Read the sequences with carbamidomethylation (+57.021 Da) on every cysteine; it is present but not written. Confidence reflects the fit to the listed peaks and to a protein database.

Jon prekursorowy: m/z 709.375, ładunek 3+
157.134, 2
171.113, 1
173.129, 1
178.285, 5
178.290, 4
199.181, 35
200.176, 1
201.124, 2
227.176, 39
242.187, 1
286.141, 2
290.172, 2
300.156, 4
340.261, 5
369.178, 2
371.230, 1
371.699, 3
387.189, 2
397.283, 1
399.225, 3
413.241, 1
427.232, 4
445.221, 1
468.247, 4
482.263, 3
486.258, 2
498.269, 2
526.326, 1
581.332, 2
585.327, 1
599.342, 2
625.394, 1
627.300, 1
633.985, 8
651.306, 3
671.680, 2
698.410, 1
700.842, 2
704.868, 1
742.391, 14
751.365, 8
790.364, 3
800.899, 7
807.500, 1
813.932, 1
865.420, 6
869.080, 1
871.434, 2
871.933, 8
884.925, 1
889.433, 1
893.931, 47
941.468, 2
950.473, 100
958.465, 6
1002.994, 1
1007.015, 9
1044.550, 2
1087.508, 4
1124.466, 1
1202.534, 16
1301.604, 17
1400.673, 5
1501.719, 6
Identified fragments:
  171.113 internal IG
  173.129 internal VT-CO
  199.181 a2
  201.124 internal VT
  227.176 b2
  286.141 internal GEV
  290.172 y2
  300.156 internal IGE
  340.261 b3
  371.699 y6²⁺
  387.189 internal GEVT
  397.283 b4
  399.225 internal IGEV
  413.241 internal LIGE
  427.232 y3
  498.269 y4
  526.326 b5
  625.394 b6
  633.985 y17³⁺
  651.306 y11²⁺
  671.680 y18³⁺
  700.842 y12²⁺
  742.391 y6
  751.365 y13²⁺
  800.899 y14²⁺
  807.500 b8-H2O
  865.420 y15²⁺
  871.434 y7
  884.925 y16-H2O²⁺
  893.931 y16²⁺
  941.468 y17-H2O²⁺
  950.473 y17²⁺
  958.465 y8
  1007.015 y18²⁺
  1087.508 y9
  1202.534 y10
  1301.604 y11
  1400.673 y12
  1501.719 y13
ID: ILIGEVTVVDESEPFAHE(me)K
Assignment confidence: 90%
Modifications: methylation on E18; Calculated mass: 2125.0943 Da

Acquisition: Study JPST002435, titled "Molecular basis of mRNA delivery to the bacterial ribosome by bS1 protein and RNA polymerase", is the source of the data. The specimen is from Escherichia coli. Conditions of this sample: fraction: peptide SEC fraction 7. Protease: trypsin. The instrument was Orbitrap Fusion Lumos, and the fragmentation method was HCD.